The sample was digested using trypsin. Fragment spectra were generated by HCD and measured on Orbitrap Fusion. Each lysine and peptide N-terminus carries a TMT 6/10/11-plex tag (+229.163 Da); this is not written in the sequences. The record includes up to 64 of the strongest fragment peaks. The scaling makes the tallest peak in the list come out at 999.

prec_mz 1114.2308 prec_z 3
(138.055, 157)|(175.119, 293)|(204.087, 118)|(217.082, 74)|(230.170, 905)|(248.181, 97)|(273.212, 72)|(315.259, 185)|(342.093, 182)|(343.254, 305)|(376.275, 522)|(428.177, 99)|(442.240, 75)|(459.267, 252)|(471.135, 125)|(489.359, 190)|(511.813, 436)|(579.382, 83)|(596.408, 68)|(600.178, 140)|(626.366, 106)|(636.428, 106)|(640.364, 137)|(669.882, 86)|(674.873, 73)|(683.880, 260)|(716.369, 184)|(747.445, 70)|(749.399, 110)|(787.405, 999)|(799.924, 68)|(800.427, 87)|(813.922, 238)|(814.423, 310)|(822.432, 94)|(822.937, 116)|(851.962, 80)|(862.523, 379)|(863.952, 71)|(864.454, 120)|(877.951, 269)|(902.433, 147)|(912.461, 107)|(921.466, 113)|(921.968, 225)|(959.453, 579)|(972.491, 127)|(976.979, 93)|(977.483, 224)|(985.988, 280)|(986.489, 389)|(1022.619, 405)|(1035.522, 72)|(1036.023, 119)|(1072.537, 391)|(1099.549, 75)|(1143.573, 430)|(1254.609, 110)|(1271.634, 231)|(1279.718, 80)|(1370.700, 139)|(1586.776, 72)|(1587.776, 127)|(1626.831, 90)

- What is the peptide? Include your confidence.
  LPRPLTDQESMEQSEVQALGDAGAENGLR
Match confidence: firm

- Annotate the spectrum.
    175.12 y1+
  217.08 int TD
  230.17 whole tag
  315.26 a1+
  343.25 b1+
  442.24 y4-NH3+
  459.27 y4+
  511.81 b7++
  579.38 b3-NH3+
  596.41 b3+
  640.36 b9++
  674.87 b10-H2O++
  683.88 b10++
  716.37 y7+
  749.40 b11++
  787.41 y8+
  813.92 b12++
  814.42 b12++ isotope
  877.95 b13++
  902.43 y9+
  912.46 b14-H2O++
  921.47 b14++
  921.97 b14++ isotope
  959.45 y10+
  976.98 b15-H2O++
  977.48 b15-NH3++
  985.99 b15++
  986.49 b15++ isotope
  1022.62 b7+
  1035.52 b16++
  1036.02 b16++ isotope
  1072.54 y11+
  1099.55 b17++
  1143.57 y12+
  1254.61 y13-NH3+
  1271.63 y13+
  1279.72 b9+
  1370.70 y14+
  1586.78 y16+
  1587.78 y16+ isotope
  1626.83 b12+

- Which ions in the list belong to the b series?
  b1, b3, b7, b9, b10, b11, b12, b13, b14, b15, b16 and b17.

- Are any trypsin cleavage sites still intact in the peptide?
  No.

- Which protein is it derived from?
  Elongator complex protein 4 (Elp4, Q9VMQ7), residues 93 to 121.